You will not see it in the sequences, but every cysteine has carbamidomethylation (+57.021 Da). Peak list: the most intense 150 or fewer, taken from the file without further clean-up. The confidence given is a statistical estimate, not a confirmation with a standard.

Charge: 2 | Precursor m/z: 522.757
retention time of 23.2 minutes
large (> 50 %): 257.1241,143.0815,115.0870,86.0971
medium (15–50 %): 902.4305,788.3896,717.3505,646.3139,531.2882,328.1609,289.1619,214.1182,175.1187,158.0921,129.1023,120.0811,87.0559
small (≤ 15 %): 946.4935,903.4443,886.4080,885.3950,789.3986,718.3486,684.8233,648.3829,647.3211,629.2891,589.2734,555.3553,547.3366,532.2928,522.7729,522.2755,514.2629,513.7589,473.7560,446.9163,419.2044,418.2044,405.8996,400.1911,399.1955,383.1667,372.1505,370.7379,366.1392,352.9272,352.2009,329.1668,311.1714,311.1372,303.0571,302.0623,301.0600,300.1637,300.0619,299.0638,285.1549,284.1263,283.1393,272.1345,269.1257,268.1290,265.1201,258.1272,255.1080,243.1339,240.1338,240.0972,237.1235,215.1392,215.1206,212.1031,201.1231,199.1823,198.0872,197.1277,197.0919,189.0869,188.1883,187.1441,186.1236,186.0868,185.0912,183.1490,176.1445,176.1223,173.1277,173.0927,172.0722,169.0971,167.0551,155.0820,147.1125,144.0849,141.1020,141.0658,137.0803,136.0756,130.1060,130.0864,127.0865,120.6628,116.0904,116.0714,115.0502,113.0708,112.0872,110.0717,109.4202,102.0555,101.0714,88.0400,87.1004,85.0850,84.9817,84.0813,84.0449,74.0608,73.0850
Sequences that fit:
#1 [Carbamyl]-VNAADIENR (99%)
Modified residues: carbamylation on the N-terminus | Elemental formula: C41H69N15O17 | Monoisotopic mass: 1043.4996 Da | Backbone bonds with an ion: 8 of 8 | Precursor neutral mass: 1043.499 Da | Stretches of unproven order: none
Annotated peaks: a1 at 115.0870 | b1 at 143.0815 | b2 at 257.1241 | L/I immonium at 86.0971 | y4 at 531.2882 | y5 at 646.3139 | y6 at 717.3505 | y2 at 289.1619 | y1 at 175.1187 | y7 at 788.3896 | b3 at 328.1609 | N immonium at 87.0559 | y8 at 902.4305 | y1-NH3 at 158.0921 | NA internal at 186.0868 | y6 iso1 at 718.3486 | y2-NH3 at 272.1345 | y4 iso1 at 532.2928 | y5 iso1 at 647.3211 | y3 at 418.2044 | b2-NH3 at 240.0972 | y7 iso1 at 789.3986 | E-H2O immonium at 84.0449 | R-NH3 immonium at 112.0872 | E immonium at 102.0555 | a1 iso1 at 116.0904 | IE-CO internal at 215.1392 | D immonium at 88.0400 | b3-NH3 at 311.1372 | b1 iso1 at 144.0849 | y5-NH3 at 629.2891 | b2 iso1 at 258.1272 | L/I immonium iso1 at 87.1004 | IE internal at 243.1339 | b4 at 399.1955 | y3-H2O at 400.1911 | a3 at 300.1637 | y3 iso1 at 419.2044 | b3 iso1 at 329.1668 | NAAD internal at 372.1505 | y1 iso1 at 176.1223

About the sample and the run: Species of origin: Homo sapiens. Conditions of this sample: material: lung tissue; clinical group: lung squamous cell carcinoma tumor; method: label-free LC-MS/MS, Q Exactive, basic reversed-phase fractionation; fraction: bRPLC fraction 08. Protease for the digest: trypsin. The spectra were recorded with HCD fragmentation.